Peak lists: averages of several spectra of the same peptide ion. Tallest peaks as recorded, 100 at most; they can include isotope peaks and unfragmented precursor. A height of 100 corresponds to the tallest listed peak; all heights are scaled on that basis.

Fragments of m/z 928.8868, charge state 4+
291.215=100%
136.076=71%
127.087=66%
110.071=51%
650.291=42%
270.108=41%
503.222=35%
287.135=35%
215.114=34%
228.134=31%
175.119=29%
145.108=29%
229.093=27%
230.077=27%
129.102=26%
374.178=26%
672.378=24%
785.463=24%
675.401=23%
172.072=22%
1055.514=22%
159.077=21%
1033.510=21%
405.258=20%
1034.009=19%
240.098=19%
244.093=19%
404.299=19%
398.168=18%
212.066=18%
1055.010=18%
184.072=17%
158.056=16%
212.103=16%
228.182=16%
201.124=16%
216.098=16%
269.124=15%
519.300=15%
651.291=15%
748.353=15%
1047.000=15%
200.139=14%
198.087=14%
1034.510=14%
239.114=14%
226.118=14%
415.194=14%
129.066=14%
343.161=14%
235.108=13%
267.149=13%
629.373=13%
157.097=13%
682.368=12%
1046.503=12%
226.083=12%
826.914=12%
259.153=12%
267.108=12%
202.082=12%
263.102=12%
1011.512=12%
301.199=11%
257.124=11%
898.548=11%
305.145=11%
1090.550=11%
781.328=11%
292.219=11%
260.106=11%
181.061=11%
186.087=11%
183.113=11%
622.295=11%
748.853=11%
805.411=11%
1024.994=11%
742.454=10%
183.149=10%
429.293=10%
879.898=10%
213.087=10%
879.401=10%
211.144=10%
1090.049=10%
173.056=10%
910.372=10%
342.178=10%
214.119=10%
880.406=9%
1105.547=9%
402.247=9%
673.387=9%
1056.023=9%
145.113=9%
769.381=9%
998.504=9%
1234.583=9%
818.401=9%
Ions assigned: 175.12 = y1; 675.40 = y4; 1105.55 = y8; 1234.58 = y9; 748.35 = y11++; 879.40 = y13++; 259.15 = b1; 374.18 = b2; 503.22 = b3; 650.29 = b4; 781.33 = b5; 910.37 = b6; 622.30 = a4; 145.11 = tag ion; 651.29 = b4 iso1; 748.85 = y11++ iso1; 879.90 = y13++ iso1; 880.41 = y13++ iso2
Leading candidate: [+144.1021]-NDEFMENM[+15.9949]NNM[+15.9949]DFFFDNFENSNDNNK[+144.1021]R (fair) / [+144.1021]-NDEFM[+15.9949]ENM[+15.9949]NNMDFFFDNFENSNDNNK[+144.1021]R (speculative) / [+144.1021]-NDEFM[+15.9949]ENMNNM[+15.9949]DFFFDNFENSNDNNK[+144.1021]R (speculative)
The fragments leave the site open.

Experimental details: Sample organism: Plasmodium falciparum. Precursors were fragmented using HCD.